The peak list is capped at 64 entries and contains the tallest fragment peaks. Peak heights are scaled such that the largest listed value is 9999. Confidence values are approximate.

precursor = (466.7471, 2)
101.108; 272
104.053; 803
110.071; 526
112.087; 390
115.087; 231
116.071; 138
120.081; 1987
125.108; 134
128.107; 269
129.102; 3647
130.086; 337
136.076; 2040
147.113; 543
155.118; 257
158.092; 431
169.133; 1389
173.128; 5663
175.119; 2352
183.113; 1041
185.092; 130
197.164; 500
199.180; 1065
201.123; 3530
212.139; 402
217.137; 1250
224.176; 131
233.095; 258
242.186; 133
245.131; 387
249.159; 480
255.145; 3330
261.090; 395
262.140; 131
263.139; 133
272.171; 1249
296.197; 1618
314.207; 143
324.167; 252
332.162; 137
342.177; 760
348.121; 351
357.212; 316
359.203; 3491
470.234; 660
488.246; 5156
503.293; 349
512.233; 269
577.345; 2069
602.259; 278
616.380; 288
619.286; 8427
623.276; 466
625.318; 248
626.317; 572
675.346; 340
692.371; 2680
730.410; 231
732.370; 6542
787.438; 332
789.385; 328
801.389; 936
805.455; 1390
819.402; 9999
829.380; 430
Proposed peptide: ISLMESPR - very high
Mods: none; Theoretical neutral mass: 931.4797 Da; Share of listed intensity explained: 70%; Backbone bonds with an ion: 7 of 7; Residues whose order the peaks leave open: none
Peak labels:
ion	m/z
y1	175.119
y2	272.171
y3	359.203
y4	488.246
y5	619.286
y6	732.370
y7	819.402
b2	201.123
b3	314.207
y1-NH3	158.092
y2-NH3	255.145
y3-NH3	342.177
y4-H2O	470.234
y5-NH3	602.259
y7-H2O	801.389
b2-H2O	183.113
b3-H2O	296.197
a2	173.128
internal SP	185.092
internal LM-CO	217.137
internal ME-CO	233.095
internal LM	245.131
internal ME	261.090
internal SLM	332.162
internal MES	348.121
imm(M)	104.053
imm(R-NH3)	112.087

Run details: Sample origin: Drosophila melanogaster. Cleavage enzyme: trypsin. Recorded with HCD fragmentation (instrument: Q Exactive).